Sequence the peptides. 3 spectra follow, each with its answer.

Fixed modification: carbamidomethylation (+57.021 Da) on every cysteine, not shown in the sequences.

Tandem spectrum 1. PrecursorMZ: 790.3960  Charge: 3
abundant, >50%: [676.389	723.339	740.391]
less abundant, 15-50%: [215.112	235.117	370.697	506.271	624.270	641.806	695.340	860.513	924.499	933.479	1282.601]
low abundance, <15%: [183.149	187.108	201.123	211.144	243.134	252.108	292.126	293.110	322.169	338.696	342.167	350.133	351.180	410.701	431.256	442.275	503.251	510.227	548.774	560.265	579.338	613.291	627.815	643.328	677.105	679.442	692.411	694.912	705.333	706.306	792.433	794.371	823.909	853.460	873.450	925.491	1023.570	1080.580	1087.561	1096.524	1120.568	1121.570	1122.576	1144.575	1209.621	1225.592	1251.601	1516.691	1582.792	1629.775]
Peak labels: 506.271: y4; 643.328: y5; 322.169: y5(2+); 740.391: y6; 370.697: y6(2+); 853.460: y7; 924.499: y8; 1087.561: y9; 1144.575: y10; 823.909: y14(2+); 873.450: y15(2+); 510.227: b5; 624.270: b6; 723.339: b7; 410.701: b8(2+); 933.479: b9; 1096.524: b10; 548.774: b10(2+); 1225.592: b11; 613.291: b11(2+); 1282.601: b12; 641.806: b12(2+); 1516.691: b14; 1629.775: b15; 442.275: y4-CH4SO; 676.389: y6-CH4SO; 338.696: y6-CH4SO(2+); 1023.570: y9-CH4SO; 1209.621: y11-CH4SO; 705.333: b7-H2O; 706.306: b7-NH3; 695.340: a7; 183.149: internal PI-CO; 201.123: internal VT; 211.144: internal PI; 235.117: internal PH; 252.108: internal HN; 292.126: internal GYA; 293.110: internal YE; 350.133: internal YEG; 560.265: internal PIYEG
Assignment: DGVTHNVPIYEGYALPHAIM(ox)R
Reliability: confident, 99%
Modifications: oxidation on M20
Bonds covered: 13 of 20
Termini: one end was not made by the enzyme

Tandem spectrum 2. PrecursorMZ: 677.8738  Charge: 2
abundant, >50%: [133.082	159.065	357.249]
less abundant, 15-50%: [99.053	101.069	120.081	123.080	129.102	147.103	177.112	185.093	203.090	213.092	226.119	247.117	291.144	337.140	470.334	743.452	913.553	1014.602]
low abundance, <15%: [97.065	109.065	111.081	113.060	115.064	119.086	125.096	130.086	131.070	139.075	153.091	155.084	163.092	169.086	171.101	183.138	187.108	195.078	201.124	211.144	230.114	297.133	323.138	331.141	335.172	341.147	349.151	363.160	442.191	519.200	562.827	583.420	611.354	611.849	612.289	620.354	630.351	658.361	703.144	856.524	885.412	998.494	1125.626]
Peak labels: 357.249: y3; 470.334: y4; 583.420: y5; 743.452: y6; 856.524: y7; 913.553: y8; 1014.602: y9; 620.354: y11(2+); 341.147: b3; 442.191: b4; 612.289: b6; 885.412: b8; 998.494: b9; 129.102: y1-H2O; 130.086: y1-NH3; 1125.626: y10-NH3; 562.827: y10-H2O(2+); 611.354: y11-H2O(2+); 611.849: y11-NH3(2+); 195.078: b2-H2O; 323.138: b3-H2O; 185.093: a2; 331.141: internal GLC; 101.069: imm. Q
Assignment: DPQTGLCLLPLK
Reliability: confident, 99%
Modifications: only the fixed ones
Bonds covered: 8 of 11
Termini: one end was not made by the enzyme

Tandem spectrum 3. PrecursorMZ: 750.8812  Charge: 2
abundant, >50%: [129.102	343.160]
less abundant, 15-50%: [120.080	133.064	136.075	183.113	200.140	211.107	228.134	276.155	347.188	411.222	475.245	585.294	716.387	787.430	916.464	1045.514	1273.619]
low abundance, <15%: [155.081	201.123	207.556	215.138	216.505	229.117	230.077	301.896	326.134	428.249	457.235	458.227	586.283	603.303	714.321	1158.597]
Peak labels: 276.155: y2; 347.188: y3; 475.245: y4; 603.303: y5; 716.387: y6; 787.430: y7; 916.464: y8; 1045.514: y9; 1158.597: y10; 1273.619: y11; 228.134: b2; 343.160: b3; 585.294: b5; 714.321: b6; 457.235: y4-H2O; 458.227: y4-NH3; 586.283: y5-NH3; 211.107: b2-NH3; 326.134: b3-NH3; 200.140: a2; 201.123: internal DL-CO; 229.117: internal DL; 230.077: internal ND
Assignment: LNDLEEALQQAKE
Reliability: confident, 99%
Modifications: none
Bonds covered: 10 of 12
Termini: one end was not made by the enzyme

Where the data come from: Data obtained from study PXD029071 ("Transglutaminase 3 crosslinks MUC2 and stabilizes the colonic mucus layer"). The material is from Mus musculus. Digested with trypsin. Measurements were performed with Q Exactive HF as the instrument.